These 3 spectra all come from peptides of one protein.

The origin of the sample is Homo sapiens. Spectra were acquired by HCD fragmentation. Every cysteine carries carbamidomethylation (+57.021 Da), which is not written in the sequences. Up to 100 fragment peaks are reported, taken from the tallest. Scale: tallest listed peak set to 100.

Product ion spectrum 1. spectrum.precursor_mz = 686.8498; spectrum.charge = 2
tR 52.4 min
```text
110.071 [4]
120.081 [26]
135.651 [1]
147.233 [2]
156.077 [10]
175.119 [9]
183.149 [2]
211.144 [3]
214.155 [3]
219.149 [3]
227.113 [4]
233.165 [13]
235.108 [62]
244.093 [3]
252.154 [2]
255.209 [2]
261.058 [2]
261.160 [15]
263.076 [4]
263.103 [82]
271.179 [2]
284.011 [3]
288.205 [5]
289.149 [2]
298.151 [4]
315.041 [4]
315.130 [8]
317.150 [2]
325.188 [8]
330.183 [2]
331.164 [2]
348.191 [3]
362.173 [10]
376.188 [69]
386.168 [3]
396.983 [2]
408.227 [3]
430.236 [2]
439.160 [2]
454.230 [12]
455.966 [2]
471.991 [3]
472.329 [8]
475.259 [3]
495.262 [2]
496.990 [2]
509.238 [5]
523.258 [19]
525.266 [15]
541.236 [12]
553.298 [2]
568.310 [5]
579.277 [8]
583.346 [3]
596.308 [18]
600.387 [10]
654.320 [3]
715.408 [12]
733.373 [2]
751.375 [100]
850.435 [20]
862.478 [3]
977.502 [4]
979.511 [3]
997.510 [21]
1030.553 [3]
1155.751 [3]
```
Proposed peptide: DFIFVPLNEAAH
Confidence in the match: very strong
Fragment matches: 110.071 (immonium H); 120.081 (immonium F); 156.077 (y1); 183.149 (PL-28 internal); 211.144 (PL internal); 227.113 (y2); 233.165 (FI-28 internal); 235.108 (a2); 244.093 (NE internal); 261.160 (FI internal); 263.103 (b2); 298.151 (y3); 315.130 (NEA internal); 325.188 (PLN internal); 348.191 (a3); 376.188 (b3); 386.168 (NEAA internal); 408.227 (FIF internal); 454.230 (PLNE internal); 495.262 (a4); 523.258 (b4); 525.266 (PLNEA internal); 541.236 (y5); 596.308 (PLNEAA internal); 654.320 (y6); 751.375 (y7); 850.435 (y8); 997.510 (y9)

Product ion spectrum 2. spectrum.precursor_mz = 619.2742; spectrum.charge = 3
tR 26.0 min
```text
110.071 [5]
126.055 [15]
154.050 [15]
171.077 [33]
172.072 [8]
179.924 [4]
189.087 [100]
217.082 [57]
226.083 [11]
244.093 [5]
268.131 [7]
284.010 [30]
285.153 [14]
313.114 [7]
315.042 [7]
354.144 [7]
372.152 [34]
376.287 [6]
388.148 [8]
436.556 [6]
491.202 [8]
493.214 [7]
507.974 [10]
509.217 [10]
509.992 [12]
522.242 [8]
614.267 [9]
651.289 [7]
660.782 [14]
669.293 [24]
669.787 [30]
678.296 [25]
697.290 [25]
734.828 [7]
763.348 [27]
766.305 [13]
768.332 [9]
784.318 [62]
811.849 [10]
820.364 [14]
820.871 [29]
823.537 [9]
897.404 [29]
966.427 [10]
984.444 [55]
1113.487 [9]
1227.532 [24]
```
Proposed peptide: SENGLQNESLSSTHHTD
Confidence in the match: very strong
Fragment matches: 110.071 (immonium H); 172.072 (NG internal); 189.087 (a2); 217.082 (b2); 226.083 (EN-18 internal); 244.093 (EN internal); 313.114 (b3-18); 354.144 (y3-18); 372.152 (y3); 388.148 (b4); 491.202 (y4-18); 509.217 (y4); 614.267 (y11^2); 669.293 (y12-18^2); 669.787 (y12-17^2); 678.296 (y12^2); 697.290 (y6); 734.828 (y13^2); 763.348 (y14^2); 766.305 (y7-18); 784.318 (y7); 811.849 (y15-17^2); 820.364 (y15^2); 897.404 (y8); 966.427 (y9-18); 984.444 (y9); 1113.487 (y10); 1227.532 (y11)

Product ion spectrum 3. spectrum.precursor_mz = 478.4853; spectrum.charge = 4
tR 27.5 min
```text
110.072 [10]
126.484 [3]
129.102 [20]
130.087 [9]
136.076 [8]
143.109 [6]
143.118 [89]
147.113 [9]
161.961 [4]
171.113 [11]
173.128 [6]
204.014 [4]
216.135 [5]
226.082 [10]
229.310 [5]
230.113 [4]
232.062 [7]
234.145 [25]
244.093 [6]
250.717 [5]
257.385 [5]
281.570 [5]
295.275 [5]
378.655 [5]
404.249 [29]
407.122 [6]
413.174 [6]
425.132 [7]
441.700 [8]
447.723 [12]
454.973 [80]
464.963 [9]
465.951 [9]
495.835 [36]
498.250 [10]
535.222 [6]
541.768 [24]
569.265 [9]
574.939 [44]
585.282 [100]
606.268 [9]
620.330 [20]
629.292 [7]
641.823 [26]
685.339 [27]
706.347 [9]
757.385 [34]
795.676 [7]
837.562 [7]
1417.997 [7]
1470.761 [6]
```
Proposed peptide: GLQNESLSSTHHTDGLSK
Confidence in the match: very strong
Fragment matches: 110.072 (immonium H); 129.102 (y1-18); 130.087 (y1-17); 143.118 (a2); 147.113 (y1); 171.113 (b2); 216.135 (y2-18); 226.082 (NE-18 internal); 234.145 (y2); 244.093 (NE internal); 404.249 (y4); 447.723 (y8^2); 498.250 (y9^2); 541.768 (y10^2); 569.265 (b11-17^2); 585.282 (y11^2); 620.330 (y6); 629.292 (b6); 641.823 (y12^2); 685.339 (y13^2); 757.385 (y7)

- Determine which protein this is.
  Sentrin-specific protease 6 (SENP6, Q9GZR1).

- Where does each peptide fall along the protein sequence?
  DFIFVPLNEAAH (754-765), SENGLQNESLSSTHHTD (890-906), GLQNESLSSTHHTDGLSK (893-910).

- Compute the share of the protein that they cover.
  33 of 1112 residues; coverage 3%.